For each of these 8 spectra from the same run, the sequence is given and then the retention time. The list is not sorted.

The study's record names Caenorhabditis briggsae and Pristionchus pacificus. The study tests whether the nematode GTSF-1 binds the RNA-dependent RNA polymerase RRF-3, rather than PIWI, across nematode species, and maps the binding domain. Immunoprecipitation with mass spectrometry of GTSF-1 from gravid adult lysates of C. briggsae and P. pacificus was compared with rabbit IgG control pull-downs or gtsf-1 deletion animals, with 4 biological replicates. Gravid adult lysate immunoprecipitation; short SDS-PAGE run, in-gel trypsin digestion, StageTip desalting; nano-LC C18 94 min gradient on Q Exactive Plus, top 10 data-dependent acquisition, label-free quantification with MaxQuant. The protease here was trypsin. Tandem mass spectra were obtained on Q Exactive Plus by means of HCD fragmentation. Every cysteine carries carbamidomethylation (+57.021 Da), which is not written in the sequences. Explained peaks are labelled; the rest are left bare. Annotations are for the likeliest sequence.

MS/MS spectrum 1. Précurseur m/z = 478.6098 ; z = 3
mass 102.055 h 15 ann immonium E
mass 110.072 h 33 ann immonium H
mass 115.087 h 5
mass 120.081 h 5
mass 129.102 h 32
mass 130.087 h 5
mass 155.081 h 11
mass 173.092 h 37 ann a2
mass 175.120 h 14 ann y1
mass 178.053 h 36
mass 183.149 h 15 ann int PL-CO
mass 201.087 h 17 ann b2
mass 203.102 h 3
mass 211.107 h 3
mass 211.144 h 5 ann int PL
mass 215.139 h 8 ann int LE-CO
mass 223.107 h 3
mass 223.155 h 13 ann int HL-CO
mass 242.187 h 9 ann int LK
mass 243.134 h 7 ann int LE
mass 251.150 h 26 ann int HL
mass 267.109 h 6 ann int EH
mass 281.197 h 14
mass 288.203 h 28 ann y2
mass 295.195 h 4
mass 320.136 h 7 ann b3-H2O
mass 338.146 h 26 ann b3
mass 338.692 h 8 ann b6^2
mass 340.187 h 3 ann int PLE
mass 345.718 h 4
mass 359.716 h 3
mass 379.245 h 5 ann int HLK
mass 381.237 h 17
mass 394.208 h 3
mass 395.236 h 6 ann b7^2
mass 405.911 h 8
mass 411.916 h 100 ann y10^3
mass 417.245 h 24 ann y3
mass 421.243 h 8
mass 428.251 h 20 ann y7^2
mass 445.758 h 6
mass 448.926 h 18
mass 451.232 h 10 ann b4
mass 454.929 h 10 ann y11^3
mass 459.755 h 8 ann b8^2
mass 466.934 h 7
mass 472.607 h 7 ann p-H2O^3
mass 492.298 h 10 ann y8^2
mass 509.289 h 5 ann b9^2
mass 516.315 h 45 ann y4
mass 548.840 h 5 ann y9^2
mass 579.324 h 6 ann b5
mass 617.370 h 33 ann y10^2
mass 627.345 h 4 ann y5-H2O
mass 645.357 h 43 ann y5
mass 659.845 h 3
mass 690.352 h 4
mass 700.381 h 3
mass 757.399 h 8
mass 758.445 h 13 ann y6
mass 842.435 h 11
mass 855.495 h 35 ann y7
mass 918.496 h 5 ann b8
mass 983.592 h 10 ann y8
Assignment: AEHLKPLEVELR (confidence 99%)
RT: 55.9 min

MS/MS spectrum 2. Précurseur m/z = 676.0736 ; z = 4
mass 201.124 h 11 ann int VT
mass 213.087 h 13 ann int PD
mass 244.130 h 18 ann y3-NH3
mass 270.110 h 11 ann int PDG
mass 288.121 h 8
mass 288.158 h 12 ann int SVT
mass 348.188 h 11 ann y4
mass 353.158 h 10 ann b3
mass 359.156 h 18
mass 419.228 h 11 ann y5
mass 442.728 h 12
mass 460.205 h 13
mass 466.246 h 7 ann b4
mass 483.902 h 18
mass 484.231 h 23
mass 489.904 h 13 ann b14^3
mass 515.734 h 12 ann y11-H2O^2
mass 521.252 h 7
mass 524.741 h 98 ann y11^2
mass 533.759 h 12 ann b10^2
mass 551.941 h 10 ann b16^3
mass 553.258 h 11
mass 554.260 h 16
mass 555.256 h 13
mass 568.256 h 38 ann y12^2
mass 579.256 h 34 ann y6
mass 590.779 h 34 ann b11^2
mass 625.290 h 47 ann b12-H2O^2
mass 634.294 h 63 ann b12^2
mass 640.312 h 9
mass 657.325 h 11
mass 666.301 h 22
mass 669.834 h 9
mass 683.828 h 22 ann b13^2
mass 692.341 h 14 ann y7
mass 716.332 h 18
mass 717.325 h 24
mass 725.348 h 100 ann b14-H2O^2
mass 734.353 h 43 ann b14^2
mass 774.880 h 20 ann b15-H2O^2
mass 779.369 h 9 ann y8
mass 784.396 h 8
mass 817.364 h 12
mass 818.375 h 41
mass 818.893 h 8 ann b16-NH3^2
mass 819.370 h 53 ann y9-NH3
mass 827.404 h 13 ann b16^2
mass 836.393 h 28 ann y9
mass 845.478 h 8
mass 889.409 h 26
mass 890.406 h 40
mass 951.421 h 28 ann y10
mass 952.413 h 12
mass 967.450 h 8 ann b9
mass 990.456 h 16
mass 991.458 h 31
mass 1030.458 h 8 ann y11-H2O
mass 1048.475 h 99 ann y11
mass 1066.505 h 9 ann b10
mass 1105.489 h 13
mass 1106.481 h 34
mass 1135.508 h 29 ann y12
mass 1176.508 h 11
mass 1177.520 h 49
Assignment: TNHIGHSGYVNSVTVSPDGSLCASGGK (confidence 99%)
RT: 55.3 min

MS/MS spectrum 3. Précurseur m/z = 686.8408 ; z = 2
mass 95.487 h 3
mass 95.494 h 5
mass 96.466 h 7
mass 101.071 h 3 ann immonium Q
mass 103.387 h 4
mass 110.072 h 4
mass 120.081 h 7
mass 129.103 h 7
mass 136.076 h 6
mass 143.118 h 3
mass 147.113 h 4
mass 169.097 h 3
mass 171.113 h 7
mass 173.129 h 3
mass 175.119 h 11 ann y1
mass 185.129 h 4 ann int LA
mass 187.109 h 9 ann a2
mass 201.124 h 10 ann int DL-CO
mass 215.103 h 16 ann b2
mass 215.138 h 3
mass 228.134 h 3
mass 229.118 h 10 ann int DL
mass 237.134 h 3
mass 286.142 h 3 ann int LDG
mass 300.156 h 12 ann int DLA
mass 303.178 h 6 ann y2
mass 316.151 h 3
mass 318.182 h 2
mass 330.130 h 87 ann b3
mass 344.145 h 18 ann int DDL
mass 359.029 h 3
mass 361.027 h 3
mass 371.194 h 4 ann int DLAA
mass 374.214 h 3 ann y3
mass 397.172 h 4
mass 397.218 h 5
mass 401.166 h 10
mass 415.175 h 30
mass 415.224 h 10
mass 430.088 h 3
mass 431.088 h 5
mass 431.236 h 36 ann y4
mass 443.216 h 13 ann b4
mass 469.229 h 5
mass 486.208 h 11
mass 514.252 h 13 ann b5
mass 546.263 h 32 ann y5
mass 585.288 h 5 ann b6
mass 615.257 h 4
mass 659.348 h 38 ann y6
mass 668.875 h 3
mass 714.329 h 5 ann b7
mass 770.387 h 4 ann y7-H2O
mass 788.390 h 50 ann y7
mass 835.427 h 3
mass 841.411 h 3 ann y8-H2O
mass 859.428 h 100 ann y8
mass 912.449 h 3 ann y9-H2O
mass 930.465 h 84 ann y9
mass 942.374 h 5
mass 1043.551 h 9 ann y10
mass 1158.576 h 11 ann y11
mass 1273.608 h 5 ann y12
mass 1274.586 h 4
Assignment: VDDLAAELDGAQR (confidence 99%)
RT: 69.7 min

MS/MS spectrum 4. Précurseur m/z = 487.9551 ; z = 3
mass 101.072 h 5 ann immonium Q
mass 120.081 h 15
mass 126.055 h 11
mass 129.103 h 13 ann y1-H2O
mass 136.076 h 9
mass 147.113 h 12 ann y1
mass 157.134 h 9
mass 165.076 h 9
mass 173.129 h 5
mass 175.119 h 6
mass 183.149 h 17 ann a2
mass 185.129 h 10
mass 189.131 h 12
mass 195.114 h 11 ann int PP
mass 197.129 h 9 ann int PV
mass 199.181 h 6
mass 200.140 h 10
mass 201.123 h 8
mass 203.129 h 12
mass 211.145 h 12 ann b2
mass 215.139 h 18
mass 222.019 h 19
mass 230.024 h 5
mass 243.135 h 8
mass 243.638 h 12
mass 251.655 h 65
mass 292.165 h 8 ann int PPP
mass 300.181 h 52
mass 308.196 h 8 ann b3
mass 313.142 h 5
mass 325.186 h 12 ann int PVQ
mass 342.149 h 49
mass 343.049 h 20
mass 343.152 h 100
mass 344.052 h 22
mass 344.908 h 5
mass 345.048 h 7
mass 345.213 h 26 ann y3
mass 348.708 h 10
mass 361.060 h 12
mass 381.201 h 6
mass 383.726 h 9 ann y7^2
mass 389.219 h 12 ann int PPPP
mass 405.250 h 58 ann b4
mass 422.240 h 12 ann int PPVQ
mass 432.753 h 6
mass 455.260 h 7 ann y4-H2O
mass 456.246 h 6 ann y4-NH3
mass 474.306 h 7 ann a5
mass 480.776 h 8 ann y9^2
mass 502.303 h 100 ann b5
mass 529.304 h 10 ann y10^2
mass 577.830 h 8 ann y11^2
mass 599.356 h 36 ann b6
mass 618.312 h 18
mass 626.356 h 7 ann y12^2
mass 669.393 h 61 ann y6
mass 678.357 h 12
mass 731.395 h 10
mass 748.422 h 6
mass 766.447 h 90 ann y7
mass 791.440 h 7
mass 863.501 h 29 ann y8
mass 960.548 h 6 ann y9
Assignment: LPPPPPPPPVQPTK (confidence 98%)
RT: 60.1 min

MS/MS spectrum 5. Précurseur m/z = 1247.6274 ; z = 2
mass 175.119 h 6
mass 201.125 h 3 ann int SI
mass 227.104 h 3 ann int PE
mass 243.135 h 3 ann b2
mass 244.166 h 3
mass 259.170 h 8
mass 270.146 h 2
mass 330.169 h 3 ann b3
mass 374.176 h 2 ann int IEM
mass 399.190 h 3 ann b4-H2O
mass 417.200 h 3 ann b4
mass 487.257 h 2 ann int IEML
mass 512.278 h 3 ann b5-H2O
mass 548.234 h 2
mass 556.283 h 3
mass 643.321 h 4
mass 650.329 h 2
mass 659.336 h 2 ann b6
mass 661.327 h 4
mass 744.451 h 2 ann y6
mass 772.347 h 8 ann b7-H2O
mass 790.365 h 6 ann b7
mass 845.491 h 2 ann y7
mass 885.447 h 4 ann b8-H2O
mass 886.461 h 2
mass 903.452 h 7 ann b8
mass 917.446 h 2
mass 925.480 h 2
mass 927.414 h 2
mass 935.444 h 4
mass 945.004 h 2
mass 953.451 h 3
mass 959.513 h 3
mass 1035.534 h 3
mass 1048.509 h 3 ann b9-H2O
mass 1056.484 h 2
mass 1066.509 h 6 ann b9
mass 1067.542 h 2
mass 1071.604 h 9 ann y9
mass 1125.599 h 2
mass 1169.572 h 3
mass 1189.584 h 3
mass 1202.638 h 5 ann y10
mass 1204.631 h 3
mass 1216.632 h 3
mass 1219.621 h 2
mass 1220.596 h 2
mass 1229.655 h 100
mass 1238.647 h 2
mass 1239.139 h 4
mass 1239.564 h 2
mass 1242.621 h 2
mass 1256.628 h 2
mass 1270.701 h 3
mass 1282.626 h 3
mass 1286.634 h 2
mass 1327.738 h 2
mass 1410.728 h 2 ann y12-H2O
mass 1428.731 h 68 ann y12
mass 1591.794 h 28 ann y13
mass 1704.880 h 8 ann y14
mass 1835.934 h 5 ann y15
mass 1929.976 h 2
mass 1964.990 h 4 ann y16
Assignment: IESSIEMLYPEMPETLEELLK (confidence 99%)
RT: 95.5 min

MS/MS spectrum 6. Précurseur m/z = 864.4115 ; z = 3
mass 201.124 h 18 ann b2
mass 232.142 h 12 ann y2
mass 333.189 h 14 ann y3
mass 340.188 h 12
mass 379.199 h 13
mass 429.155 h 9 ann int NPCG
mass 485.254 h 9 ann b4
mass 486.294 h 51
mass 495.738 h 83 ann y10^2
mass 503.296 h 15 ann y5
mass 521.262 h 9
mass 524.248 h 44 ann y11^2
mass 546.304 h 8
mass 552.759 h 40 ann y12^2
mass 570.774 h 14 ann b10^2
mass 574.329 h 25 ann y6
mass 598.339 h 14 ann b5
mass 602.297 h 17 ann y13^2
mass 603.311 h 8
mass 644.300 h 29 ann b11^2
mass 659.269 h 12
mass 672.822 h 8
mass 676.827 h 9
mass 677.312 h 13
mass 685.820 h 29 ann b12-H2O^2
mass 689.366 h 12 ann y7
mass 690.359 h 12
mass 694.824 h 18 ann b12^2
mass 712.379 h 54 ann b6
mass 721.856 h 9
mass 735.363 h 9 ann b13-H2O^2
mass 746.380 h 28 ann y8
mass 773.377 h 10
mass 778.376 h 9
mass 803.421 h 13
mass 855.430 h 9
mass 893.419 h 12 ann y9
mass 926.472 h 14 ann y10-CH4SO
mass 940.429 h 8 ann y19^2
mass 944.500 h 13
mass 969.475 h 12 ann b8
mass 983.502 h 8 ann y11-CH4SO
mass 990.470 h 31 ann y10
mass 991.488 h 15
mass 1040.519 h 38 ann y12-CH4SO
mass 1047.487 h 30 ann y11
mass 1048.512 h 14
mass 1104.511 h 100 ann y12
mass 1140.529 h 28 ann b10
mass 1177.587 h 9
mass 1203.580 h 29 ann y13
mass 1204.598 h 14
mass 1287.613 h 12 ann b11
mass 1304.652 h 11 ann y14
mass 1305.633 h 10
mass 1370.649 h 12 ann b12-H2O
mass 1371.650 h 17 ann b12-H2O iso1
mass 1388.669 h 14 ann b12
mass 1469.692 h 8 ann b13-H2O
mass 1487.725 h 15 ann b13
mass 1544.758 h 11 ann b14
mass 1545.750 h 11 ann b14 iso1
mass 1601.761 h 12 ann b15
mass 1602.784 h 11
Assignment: TVFHLNPCGNFTVGGPM[+15.9949]GDAGLTGR (confidence 99%)
RT: 80.3 min

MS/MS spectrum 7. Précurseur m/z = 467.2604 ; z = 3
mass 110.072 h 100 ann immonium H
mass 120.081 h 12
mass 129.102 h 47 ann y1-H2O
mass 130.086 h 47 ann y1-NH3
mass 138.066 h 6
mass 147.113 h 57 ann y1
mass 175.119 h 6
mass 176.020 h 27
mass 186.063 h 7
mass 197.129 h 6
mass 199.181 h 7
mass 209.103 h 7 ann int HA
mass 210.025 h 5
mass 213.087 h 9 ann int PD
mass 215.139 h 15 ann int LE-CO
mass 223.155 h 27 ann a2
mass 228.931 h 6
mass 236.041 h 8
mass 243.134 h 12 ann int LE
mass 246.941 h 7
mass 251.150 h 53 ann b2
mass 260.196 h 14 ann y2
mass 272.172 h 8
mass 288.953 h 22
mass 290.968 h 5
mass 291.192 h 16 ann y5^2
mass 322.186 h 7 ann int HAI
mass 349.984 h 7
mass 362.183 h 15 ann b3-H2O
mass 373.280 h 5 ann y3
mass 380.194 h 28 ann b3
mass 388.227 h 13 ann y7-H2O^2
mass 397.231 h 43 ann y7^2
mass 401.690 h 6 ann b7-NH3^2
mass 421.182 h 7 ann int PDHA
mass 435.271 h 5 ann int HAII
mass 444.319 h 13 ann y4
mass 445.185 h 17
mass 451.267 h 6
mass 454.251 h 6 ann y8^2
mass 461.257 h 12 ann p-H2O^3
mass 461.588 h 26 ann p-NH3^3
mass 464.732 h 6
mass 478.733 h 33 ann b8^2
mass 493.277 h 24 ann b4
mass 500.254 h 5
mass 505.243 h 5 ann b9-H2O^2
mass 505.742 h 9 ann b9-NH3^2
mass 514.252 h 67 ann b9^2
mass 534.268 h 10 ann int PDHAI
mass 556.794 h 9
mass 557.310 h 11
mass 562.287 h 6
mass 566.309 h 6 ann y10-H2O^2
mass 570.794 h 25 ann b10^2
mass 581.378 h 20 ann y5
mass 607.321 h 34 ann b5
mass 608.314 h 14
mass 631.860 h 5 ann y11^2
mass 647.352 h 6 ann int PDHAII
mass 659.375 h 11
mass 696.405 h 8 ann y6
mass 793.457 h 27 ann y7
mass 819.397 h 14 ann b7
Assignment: HLEINPDHAIIK (confidence 99%)
RT: 52.9 min

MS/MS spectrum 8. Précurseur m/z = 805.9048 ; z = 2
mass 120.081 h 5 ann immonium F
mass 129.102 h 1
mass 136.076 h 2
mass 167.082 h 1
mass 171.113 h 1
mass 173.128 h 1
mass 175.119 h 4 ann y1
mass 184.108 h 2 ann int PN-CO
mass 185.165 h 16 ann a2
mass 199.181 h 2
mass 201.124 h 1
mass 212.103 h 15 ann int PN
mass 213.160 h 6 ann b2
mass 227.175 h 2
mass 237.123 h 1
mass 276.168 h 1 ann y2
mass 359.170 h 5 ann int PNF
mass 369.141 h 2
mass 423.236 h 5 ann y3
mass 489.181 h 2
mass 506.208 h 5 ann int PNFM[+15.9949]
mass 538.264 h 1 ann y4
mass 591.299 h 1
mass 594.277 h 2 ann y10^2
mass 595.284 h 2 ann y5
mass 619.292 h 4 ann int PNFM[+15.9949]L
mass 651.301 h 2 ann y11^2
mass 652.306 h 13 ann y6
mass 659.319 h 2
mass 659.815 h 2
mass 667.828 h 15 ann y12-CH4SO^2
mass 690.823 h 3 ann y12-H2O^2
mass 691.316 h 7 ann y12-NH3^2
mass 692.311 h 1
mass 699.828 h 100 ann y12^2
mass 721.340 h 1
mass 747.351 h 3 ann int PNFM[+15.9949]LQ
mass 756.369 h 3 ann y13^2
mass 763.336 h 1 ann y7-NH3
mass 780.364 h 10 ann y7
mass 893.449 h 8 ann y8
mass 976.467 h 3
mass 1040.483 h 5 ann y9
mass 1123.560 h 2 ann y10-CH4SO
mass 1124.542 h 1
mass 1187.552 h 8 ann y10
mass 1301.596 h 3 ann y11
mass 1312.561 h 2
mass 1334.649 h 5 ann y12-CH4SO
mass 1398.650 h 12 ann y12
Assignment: VIPNFM[+15.9949]LQGGDFTR (confidence 99%)
RT: 81.7 min